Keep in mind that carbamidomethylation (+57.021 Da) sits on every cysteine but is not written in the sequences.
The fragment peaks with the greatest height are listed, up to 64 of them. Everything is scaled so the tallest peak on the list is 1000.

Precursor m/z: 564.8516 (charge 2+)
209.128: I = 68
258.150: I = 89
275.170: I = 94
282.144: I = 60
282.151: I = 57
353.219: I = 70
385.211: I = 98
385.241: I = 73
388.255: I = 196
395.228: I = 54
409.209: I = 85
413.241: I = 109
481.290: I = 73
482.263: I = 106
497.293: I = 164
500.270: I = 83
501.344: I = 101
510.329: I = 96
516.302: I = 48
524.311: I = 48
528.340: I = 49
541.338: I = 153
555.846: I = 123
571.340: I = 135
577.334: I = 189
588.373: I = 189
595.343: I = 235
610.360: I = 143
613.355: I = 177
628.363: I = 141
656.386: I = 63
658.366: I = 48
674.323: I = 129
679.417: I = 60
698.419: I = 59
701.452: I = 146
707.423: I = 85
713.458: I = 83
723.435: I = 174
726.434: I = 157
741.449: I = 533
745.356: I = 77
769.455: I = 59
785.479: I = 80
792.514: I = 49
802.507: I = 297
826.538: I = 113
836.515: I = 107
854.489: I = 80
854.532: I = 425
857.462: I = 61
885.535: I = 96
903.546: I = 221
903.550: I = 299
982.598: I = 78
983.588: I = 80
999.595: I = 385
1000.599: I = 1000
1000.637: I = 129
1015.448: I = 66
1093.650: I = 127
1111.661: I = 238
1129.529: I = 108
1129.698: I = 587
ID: KPTTISLLQK [99%]
Mods: none
Chemical formula: C51H93N13O15
Calculated mass: 1127.6914 Da
Share of listed intensity explained: 56%
Bond coverage: 9 of 9
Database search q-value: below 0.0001
Precursor neutral mass: 1127.689 Da
Order not shown by the fragments: none
Fragment annotation:
275.17 y2
388.26 y3
501.34 y4
588.37 y5
701.45 y6
802.51 y7
903.55 y8
1000.60 y9
541.34 b5
628.36 b6
741.45 b7
854.53 b8
982.60 b9
258.15 y2-NH3
571.34 y5-NH3
785.48 y7-NH3
885.54 y8-H2O
983.59 y9-NH3
209.13 b2-NH3
524.31 b5-NH3
610.36 b6-H2O
723.44 b7-H2O
836.52 b8-H2O
713.46 a7
826.54 a8
555.85 p-H2O^2
413.24 internal PTTI
500.27 internal PTTIS
613.36 internal PTTISL

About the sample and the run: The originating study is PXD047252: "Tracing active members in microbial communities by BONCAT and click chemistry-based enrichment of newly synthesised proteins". Organisms in this study: Saccharomyces cerevisiae and Escherichia coli str. K-12 substr. W3110. Conditions of this sample: extract: newly synthesised protein eluate (amino acid-blocked streptavidin beads). Protease for the digest: trypsin. The data come from Bruker Daltonics timsTOF series.